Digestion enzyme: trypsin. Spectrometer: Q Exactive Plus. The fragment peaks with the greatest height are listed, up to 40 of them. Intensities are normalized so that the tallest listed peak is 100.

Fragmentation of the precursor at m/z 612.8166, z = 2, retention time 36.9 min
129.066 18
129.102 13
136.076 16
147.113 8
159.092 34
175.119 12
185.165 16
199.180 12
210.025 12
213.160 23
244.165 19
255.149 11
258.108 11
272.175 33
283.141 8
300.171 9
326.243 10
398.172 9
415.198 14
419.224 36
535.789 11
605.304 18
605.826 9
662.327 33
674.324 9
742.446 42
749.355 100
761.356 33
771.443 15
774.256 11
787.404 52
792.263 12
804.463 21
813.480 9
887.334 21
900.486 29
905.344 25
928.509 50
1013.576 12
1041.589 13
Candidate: GAEYSVNFLPK
P(correct): 90%
Modified residues: none; Formula: C57H85N13O17; Precursor mass error: +0.0 ppm; Precursor neutral mass: 1223.619 Da
Fragment matches: 147.113 y1, 244.165 y2, 804.463 y7, 129.066 b2, 258.108 b3, 129.102 y1-H2O, 136.076 immonium Y